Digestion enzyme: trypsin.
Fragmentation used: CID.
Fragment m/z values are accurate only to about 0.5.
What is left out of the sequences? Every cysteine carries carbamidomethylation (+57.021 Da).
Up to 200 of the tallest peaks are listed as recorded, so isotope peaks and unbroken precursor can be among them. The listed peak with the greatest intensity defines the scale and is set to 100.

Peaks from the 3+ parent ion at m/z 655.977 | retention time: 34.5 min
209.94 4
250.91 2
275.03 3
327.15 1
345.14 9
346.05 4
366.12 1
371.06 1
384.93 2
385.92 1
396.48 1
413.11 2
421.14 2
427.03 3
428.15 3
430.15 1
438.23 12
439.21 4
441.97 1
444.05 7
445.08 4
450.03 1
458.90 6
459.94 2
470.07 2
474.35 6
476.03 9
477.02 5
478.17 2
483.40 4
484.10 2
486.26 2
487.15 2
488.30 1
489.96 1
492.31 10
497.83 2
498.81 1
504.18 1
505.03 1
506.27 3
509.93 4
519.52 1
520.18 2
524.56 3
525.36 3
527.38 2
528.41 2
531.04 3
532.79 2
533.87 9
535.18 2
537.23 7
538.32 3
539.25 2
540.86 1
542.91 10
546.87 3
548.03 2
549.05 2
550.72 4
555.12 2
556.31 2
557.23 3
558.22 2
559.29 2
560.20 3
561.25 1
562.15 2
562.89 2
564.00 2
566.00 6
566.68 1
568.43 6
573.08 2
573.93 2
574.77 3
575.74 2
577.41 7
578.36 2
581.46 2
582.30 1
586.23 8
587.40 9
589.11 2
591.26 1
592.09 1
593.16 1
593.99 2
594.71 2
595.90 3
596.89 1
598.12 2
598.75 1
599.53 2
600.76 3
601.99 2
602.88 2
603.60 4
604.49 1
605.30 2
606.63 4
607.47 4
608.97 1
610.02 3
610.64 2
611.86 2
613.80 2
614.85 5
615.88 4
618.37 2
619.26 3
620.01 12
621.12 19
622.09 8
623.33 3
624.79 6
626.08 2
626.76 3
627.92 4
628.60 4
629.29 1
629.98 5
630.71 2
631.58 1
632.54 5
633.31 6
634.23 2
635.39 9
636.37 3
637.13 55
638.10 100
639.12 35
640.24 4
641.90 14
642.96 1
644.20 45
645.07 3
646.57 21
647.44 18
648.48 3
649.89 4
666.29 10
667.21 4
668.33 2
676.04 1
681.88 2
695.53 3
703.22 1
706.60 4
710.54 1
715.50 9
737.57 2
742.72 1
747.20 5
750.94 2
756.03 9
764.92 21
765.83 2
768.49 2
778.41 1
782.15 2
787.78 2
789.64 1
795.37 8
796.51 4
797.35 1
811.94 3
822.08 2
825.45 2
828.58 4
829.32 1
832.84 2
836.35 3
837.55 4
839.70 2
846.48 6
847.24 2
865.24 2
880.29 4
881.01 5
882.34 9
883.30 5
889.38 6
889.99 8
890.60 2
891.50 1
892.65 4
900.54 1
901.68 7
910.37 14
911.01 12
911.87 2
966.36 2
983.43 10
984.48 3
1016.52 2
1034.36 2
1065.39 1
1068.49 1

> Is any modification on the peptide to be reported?
Nope.

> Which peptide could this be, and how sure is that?
STPAHSSPAFTSEEVYQK
Confidence: high, 99%

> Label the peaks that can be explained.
[(438.23, "y3"), (439.21, "y3 13C"), (492.31, "b10 2+ or y8 2+"), (533.87, "b11-H2O 2+"), (537.23, "y4"), (538.32, "y4 13C"), (542.91, "b11 2+"), (641.90, "b13-H2O 2+"), (666.29, "y5"), (667.21, "y5 13C"), (715.50, "b14 2+"), (756.03, "b15-H2O 2+"), (764.92, "b15 2+"), (795.37, "y6"), (796.51, "y6 13C"), (836.35, "b9"), (882.34, "y7"), (883.30, "y7 13C"), (910.37, "b17 2+"), (983.43, "y8 or b10")]

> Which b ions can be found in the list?
b9, b11, b14, b15 and b17.